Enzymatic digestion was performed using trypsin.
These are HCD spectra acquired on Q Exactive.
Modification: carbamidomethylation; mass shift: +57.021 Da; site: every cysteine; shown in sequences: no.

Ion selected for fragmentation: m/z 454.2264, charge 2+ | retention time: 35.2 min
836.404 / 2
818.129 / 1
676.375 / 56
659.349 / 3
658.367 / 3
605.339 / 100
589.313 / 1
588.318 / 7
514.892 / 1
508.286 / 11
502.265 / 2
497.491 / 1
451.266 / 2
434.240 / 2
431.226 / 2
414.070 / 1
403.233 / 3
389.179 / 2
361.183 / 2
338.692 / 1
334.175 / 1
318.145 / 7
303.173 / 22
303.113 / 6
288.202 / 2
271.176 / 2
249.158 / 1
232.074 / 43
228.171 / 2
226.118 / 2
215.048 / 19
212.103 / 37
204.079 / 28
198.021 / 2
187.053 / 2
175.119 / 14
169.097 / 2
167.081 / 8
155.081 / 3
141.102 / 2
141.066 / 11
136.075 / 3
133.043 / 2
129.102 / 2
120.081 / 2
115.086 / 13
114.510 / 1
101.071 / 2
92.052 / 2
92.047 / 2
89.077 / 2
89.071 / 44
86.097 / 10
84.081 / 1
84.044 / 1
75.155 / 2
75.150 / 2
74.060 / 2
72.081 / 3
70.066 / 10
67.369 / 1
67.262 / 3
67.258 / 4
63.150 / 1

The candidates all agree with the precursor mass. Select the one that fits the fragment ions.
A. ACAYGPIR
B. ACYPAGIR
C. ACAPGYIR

Option: C; peptide: ACAPGYIR. Matched b and y ions: 9 for A, 6 for B and 11 for C.

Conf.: 0.99
Ion assignments: Imm-P = 70.07, Imm-L/I = 86.10, Imm-C(cam) = 133.04, Imm-Y = 136.08, internal AP-CO = 141.10, internal PG = 155.08, internal AP = 169.10, y1 = 175.12, a2 = 204.08, internal APG = 226.12, b2 = 232.07, y2-NH3 = 271.18, y2 = 288.20, b3 = 303.11, y5^2+ = 303.17, internal PGY = 318.15, internal GYI = 334.18, y6^2+ = 338.69, internal APGY = 389.18, internal PGYI = 431.23, y3-NH3 = 434.24, y3 = 451.27, y4 = 508.29, y5-NH3 = 588.32, y5 = 605.34, y6-NH3 = 659.35, y6 = 676.38, y7 = 836.40